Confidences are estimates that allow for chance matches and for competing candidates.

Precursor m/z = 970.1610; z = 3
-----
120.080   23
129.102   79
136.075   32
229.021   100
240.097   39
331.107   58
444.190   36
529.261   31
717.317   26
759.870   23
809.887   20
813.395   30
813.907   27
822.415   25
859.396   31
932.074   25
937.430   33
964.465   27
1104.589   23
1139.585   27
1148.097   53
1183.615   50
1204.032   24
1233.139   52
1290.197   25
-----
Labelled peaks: 813.395 is y15 2+, 1104.589 is y20 2+, 1148.097 is y21 2+, 1183.615 is y22 2+, 1233.139 is y23 2+, 331.107 is b3, 444.190 is b4, 1139.585 is y21-NH3 2+
Putative IDs: {"[Acetyl]-AC[Carbamidomethyl]GLVASNLNLKPGEC[Carbamidomethyl]LRVRGEVAPDA": 0.60}
Measured neutral mass: 2907.461 Da

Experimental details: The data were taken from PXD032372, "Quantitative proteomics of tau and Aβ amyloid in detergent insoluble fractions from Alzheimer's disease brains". Sample: Homo sapiens. Protein cleavage by Lys-N. Mass spectrometer: Orbitrap Eclipse. Fragmentation method: HCD.